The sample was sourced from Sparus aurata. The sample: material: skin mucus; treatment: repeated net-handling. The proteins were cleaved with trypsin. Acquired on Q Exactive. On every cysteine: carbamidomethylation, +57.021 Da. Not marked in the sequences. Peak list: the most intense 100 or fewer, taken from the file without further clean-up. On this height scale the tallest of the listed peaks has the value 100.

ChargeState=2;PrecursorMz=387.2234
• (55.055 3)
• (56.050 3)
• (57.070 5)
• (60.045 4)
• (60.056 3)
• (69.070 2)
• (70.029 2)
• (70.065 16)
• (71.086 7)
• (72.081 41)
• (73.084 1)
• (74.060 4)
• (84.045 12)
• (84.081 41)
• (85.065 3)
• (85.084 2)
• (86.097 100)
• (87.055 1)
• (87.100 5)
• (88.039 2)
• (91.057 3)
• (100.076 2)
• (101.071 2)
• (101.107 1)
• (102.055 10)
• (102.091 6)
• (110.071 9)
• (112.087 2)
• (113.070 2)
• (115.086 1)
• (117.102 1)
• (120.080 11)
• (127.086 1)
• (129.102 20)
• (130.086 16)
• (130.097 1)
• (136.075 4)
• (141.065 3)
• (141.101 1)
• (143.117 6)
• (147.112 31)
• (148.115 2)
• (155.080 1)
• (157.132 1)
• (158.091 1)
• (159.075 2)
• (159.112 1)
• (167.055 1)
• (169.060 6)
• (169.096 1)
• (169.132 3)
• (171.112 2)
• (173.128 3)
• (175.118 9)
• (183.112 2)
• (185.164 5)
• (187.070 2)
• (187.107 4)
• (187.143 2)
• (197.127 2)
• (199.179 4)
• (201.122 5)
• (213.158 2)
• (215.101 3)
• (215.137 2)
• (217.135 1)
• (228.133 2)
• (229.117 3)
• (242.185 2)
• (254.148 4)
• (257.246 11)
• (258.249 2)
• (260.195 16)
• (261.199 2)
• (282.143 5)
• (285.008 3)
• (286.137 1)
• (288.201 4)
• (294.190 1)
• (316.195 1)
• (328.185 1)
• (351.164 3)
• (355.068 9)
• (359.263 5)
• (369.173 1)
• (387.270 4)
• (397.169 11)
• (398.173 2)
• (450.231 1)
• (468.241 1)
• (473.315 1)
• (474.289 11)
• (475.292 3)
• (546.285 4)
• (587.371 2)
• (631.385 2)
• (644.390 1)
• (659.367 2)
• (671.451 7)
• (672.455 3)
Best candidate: EGLDVIK (0.99)
PTMs: none; Elemental formula: C34H60N8O12; Theoretical neutral mass: 772.4331 Da; Backbone bonds with an ion: 6 of 6; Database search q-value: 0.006; Taxon: Sparus aurata
Annotation:
immonium V	72.081
immonium V M+1	73.084
immonium E-H2O	84.045
immonium K-NH3	84.081
immonium K-NH3 M+1	85.084
immonium L/I	86.097
immonium L/I M+1	87.100
immonium D	88.039
immonium K	101.107
a1+	102.055
y1-H2O+	129.102
y1-NH3+	130.086
int GL-CO	143.117
y1+	147.112
y1+ M+1	148.115
a2+	159.075
b2-H2O+	169.060
int GL	171.112
int VI-CO	185.164
b2+	187.070
int DV-CO	187.107
int LD-CO	201.122
int VI	213.158
int DV	215.101
int LD	229.117
y2-H2O+	242.185
y2+	260.195
y2+ M+1	261.199
b3-H2O+	282.143
int GLD	286.137
y5++	294.190
int LDV	328.185
y3+	359.263
b4-H2O+	397.169
b4-H2O+ M+1	398.173
y4+	474.289
y4+ M+1	475.292
y5+	587.371
y6+	644.390